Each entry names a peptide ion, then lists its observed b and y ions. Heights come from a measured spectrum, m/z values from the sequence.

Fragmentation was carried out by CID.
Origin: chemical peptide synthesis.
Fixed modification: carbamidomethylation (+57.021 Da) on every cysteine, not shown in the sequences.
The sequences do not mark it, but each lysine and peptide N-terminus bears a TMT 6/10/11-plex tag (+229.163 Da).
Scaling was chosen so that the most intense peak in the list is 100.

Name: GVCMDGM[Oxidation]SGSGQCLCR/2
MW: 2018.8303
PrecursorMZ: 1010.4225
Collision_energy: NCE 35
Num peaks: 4
792.36 100 b5+
793.34 50 y6+
937.40 7 y8+
1228.49 50 y11+

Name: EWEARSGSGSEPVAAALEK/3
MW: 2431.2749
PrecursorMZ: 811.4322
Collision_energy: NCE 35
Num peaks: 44
359.21 9 b1+
376.28 24 y1+
451.24 4 b5++
494.76 1 b6++
505.32 29 y2+
514.32 3 y8++
523.27 2 b7++
545.29 7 b2+
566.78 2 b8++
595.29 4 b9++
618.40 36 y3+
638.81 14 b10++
674.33 36 b3+
689.44 76 y4+
694.39 9 y12++
703.33 100 b11++
745.37 4 b4+
751.86 36 b12++
760.48 37 y5+
801.39 19 b13++
831.51 29 y6+
836.91 62 b14++
844.46 2 y15++
872.43 69 b15++
879.98 69 y16++
901.47 2 b5+
907.95 61 b16++
930.58 5 y7+
944.50 5 y17++
964.49 26 b17++
1027.63 51 y8+
1029.01 39 b18++
1037.54 24 y18++
1132.56 2 b8+
1156.68 2 y9+
1243.71 1 y10+
1276.61 1 b10+
1300.73 1 y11+
1387.76 1 y12+
1405.65 11 b11+
1444.78 1 y13+
1531.82 1 y14+
1601.78 2 b13+
1672.81 1 b14+

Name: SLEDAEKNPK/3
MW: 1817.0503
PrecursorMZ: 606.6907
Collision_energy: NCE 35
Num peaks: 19
188.64 1 y1++
317.20 3 b1+
376.28 5 y1+
430.29 2 b2+
473.33 46 y2+
537.34 3 y5++
559.33 8 b3+
572.86 100 y6++
587.37 6 y3+
616.35 5 b7++
630.37 8 y7++
673.37 27 b8++
674.36 47 b4+
694.89 3 y8++
721.90 2 b9++
745.39 2 b5+
751.43 9 y9++
874.44 8 b6+
944.63 1 y4+

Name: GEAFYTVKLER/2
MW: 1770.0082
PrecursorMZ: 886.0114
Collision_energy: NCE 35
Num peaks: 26
287.19 13 b1+
304.16 6 y2+
416.23 79 b2+
417.25 15 y3+
487.27 36 b3+
487.81 11 y6++
634.34 60 b4+
642.88 9 y8++
677.89 26 b8++
678.40 57 y9++
734.43 21 b9++
742.92 9 y10++
774.50 38 y4+
797.40 38 b5+
798.96 100 b10++
873.57 21 y5+
898.45 13 b6+
974.62 51 y6+
997.52 17 b7+
1137.68 62 y7+
1284.75 53 y8+
1354.78 26 b8+
1355.79 92 y9+
1467.86 11 b9+
1484.83 17 y10+
1596.90 79 b10+

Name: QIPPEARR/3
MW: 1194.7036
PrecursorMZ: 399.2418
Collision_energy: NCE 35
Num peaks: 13
175.12 36 y1+
201.63 100 y3++
314.68 12 y5++
331.22 8 y2+
358.23 36 b1+
363.21 40 y6++
419.75 8 y7++
471.31 88 b2+
511.30 40 b7++
531.30 8 y4+
568.37 4 b3+
628.35 16 y5+
794.46 32 b5+